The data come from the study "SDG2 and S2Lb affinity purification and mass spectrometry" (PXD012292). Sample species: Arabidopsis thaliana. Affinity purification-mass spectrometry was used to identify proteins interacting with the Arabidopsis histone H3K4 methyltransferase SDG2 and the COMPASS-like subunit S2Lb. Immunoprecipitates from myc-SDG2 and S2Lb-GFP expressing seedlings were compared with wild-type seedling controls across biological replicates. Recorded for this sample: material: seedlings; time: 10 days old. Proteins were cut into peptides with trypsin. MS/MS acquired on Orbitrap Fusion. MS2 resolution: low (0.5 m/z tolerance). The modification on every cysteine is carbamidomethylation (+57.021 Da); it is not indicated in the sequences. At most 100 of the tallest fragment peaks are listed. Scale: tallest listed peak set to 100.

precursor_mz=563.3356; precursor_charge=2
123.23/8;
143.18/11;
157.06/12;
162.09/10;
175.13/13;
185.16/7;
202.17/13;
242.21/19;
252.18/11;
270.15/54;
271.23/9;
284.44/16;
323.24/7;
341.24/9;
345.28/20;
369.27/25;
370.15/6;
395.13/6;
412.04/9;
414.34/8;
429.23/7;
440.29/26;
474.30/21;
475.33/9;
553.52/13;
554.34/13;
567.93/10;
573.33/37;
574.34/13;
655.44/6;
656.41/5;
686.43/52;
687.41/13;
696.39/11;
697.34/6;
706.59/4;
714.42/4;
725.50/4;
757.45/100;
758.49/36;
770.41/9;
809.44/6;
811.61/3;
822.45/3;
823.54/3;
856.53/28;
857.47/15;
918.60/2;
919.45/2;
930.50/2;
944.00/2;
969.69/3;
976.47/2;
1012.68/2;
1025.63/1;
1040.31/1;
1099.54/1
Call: (ac)-GGLVALVEGLR
Est. probability: 0.85
Next best: other (0.15)
PTMs: acetylation on the N-terminus
Precursor error: +1.1 ppm
Cleavages seen: 8 of 10
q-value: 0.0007
Order not shown by the fragments: G1-G2, G9-L10
Marked peaks: 157.06 -> b2 | 175.13 -> y1 | 242.21 -> a3 | 252.18 -> b3-18 | 270.15 -> b3 | 341.24 -> a4 | 345.28 -> y3 | 369.27 -> b4 | 370.15 -> b4+i | 429.23 -> y8^2 | 440.29 -> b5 | 474.30 -> y4 | 475.33 -> y4+i | 554.34 -> prec-18^2 | 573.33 -> y5 | 574.34 -> y5+i | 686.43 -> y6 | 687.41 -> y6+i | 757.45 -> y7 | 758.49 -> y7+i | 856.53 -> y8 | 857.47 -> y8+i | 969.69 -> y9